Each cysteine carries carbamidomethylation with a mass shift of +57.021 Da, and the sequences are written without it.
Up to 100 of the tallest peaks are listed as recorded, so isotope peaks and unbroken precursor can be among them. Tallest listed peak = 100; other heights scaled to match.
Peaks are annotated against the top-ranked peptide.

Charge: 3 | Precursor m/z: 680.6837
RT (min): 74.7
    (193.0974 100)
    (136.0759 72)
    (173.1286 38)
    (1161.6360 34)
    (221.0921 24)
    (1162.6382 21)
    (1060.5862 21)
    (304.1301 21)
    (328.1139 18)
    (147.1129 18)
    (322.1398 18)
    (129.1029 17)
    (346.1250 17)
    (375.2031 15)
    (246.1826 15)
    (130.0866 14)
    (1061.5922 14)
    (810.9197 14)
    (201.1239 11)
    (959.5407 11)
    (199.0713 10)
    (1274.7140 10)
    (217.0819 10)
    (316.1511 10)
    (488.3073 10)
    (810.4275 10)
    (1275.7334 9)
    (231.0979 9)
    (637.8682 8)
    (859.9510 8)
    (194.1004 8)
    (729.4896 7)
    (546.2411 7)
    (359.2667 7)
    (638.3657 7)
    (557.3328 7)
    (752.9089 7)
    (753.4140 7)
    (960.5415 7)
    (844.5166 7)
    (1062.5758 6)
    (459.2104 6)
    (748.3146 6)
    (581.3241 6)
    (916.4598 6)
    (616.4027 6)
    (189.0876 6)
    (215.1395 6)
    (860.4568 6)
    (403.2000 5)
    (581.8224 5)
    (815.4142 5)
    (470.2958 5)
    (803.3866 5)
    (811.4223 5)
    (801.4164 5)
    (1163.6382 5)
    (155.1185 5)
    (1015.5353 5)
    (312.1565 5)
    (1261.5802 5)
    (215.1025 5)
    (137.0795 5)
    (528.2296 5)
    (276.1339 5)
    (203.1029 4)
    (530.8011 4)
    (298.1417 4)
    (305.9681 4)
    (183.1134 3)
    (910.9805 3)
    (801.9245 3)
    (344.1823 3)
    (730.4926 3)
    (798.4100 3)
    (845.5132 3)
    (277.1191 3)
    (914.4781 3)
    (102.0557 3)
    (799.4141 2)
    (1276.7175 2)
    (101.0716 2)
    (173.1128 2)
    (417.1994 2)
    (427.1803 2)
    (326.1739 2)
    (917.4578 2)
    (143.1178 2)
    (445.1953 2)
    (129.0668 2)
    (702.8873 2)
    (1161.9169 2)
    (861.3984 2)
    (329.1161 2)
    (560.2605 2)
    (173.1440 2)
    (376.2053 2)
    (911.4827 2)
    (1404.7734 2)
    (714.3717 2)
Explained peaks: 147.1129 is y1 | 246.1826 is y2 | 359.2667 is y3 | 488.3073 is y4 | 616.4027 is y5 | 729.4896 is y6 | 844.5166 is y7 | 959.5407 is y8 | 1060.5862 is y9 | 530.8011 is y9^2 | 1161.6360 is y10 | 581.3241 is y10^2 | 1274.7140 is y11 | 637.8682 is y11^2 | 752.9089 is y13^2 | 810.4275 is y14^2 | 859.9510 is y15^2 | 221.0921 is b2 | 322.1398 is b3 | 129.1029 is y1-H2O | 130.0866 is y1-NH3 | 470.2958 is y4-H2O | 801.4164 is y14-H2O^2 | 304.1301 is b3-H2O | 403.2000 is b4-H2O | 748.3146 is b7-H2O | 861.3984 is b8-H2O | 193.0974 is a2 | 173.1286 is internal TV-CO | 183.1134 is internal TV-H2O | 189.0876 is internal DT-CO | 199.0713 is internal DT-H2O | 201.1239 is internal TV | 203.1029 is internal TT | 215.1025 is internal VD | 215.1395 is internal LT | 217.0819 is internal DT | 231.0979 is internal TE | 298.1417 is internal TVD-H2O | 316.1511 is internal TVD | 326.1739 is internal TEL-H2O | 328.1139 is internal DTE-H2O | 344.1823 is internal TEL | 346.1250 is internal DTE | 417.1994 is internal TVDT | 445.1953 is internal VDTE | 459.2104 is internal DTEL | 102.0557 is Imm-E | 136.0759 is Imm-Y | 137.0795 is Imm-Y isotope | 194.1004 is a2 isotope | 329.1161 is internal DTE-H2O isotope | 581.8224 is y10^2 isotope | 638.3657 is y11^2 isotope | 730.4926 is y6 isotope | 753.4140 is y13^2 isotope | 801.9245 is y14-H2O^2 isotope | 845.5132 is y7 isotope | 860.4568 is y15^2 isotope | 960.5415 is y8 isotope | 1061.5922 is y9 isotope | 1162.6382 is y10 isotope | 1163.6382 is y10 2nd isotope
Proposed sequence: GYTVDTELTTDDLKEIVK [firm]
Precursor mass error: -0.9 ppm | Cleavages seen: 15 of 17 | Source protein: Pyruvate, phosphate dikinase (ppdK, Q181Z4) | Position in protein: 165-182 | Neutral mass: 2039.029 Da | Order taken from the database: G1-Y2, T6-E7

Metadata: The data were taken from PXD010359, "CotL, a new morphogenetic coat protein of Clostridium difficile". The sample originates from Clostridioides difficile 630. Experimental condition: strain: 630; material: spores; extract: total spore proteins, urea 8 M. Protease: trypsin. Instrument and fragmentation method: Q Exactive HF, HCD.